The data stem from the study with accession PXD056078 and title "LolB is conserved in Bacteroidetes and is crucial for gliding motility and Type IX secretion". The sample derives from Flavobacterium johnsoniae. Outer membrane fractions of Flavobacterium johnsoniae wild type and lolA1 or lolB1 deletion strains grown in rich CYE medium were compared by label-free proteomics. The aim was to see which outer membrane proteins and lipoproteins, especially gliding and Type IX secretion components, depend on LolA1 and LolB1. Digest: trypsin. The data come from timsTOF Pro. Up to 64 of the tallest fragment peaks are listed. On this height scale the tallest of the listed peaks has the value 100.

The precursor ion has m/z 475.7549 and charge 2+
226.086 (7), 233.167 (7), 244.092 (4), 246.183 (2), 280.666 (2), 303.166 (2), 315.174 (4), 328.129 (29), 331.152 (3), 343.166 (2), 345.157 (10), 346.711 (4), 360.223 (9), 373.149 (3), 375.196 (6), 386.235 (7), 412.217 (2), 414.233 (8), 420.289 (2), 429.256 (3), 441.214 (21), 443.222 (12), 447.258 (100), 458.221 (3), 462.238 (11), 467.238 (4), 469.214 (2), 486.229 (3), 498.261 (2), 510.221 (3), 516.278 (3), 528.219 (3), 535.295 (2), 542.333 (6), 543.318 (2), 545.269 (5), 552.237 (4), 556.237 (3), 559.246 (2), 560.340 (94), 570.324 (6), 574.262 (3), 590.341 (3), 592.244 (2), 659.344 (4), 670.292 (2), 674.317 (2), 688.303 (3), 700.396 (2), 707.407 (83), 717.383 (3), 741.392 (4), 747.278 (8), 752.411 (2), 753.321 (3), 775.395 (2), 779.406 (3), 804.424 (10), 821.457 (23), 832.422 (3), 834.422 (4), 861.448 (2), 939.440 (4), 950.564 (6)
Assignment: ENFLSNVK - very high, 99%
Mods: none
Monoisotopic mass: 949.4869 Da
Error: +8.8 ppm
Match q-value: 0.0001
Protein match: TonB-linked outer membrane protein, SusC/RagA family (SAMN05444388_10450, A0A1M5M556)
Location: 612-619
Stretches of unproven order: V7-K8
Peaks accounted for: 246.183 is y2, 360.223 is y3, 447.258 is y4, 560.340 is y5, 707.407 is y6, 821.457 is y7, 244.092 is b2, 542.333 is y5-H2O, 543.318 is y5-NH3, 804.424 is y7-NH3, 226.086 is b2-H2O, 373.149 is b3-H2O, 486.229 is b4-H2O, 574.262 is b5-NH3, 688.303 is b6-NH3, 467.238 is precursor-NH3(2+), 414.233 is LSNV internal, 462.238 is NFLS internal